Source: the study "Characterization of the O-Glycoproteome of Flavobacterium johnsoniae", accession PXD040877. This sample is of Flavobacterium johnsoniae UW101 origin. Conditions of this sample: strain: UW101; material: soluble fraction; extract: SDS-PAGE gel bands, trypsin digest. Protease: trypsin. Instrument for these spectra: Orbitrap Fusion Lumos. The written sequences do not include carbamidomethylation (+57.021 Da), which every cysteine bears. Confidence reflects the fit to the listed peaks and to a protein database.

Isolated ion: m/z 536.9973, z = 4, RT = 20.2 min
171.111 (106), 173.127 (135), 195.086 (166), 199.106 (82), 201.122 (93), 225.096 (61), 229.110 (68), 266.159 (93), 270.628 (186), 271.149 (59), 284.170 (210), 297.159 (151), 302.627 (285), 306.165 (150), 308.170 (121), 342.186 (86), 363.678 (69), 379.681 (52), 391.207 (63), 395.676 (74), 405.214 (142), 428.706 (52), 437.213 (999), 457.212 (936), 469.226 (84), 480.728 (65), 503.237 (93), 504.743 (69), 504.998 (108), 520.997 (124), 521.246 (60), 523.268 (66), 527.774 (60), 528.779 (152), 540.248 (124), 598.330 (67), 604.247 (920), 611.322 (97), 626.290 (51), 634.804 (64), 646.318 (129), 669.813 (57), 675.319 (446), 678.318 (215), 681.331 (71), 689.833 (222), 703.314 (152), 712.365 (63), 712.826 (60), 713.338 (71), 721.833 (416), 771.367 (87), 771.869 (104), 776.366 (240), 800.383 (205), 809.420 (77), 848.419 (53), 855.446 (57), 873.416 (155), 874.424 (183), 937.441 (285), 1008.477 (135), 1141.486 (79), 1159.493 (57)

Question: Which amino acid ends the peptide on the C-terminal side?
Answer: K, lysine.

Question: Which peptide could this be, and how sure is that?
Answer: RNADM(ox)VSSM(ox)LAHSDQSVHK
ID confidence: 0.99

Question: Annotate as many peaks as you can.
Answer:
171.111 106 unassigned
173.127 135 unassigned
195.086 166 unassigned
199.106 82 unassigned
201.122 93 unassigned
225.096 61 int. HS
229.110 68 b4^2+
266.159 93 y2-18
270.628 186 unassigned
271.149 59 b2
284.170 210 y2
297.159 151 unassigned
302.627 285 b5^2+
306.165 150 unassigned
308.170 121 unassigned
342.186 86 b3
363.678 69 unassigned
379.681 52 unassigned
391.207 63 unassigned
395.676 74 b7^2+
405.214 142 unassigned
428.706 52 unassigned
437.213 999 unassigned
457.212 936 b4
469.226 84 y8^2+
480.728 65 unassigned
503.237 93 unassigned
504.743 69 y9^2+
504.998 108 unassigned
520.997 124 prec-64^4+
521.246 60 prec-64^4+ iso1
523.268 66 unassigned
527.774 60 unassigned
528.779 152 unassigned
540.248 124 b5-64
598.330 67 y5
604.247 920 b5
611.322 97 unassigned
626.290 51 y11-17^2+
634.804 64 y11^2+
646.318 129 y12-64^2+
669.813 57 unassigned
675.319 446 a6
678.318 215 y12^2+
681.331 71 unassigned
689.833 222 y13-64^2+
703.314 152 b6
712.365 63 unassigned
712.826 60 y13-18^2+
713.338 71 unassigned
721.833 416 y13^2+
771.367 87 y14^2+
771.869 104 y14^2+ iso1
776.366 240 unassigned
800.383 205 y7
809.420 77 unassigned
848.419 53 unassigned
855.446 57 unassigned
873.416 155 unassigned
874.424 183 unassigned
937.441 285 y8
1008.477 135 y9
1141.486 79 unassigned
1159.493 57 unassigned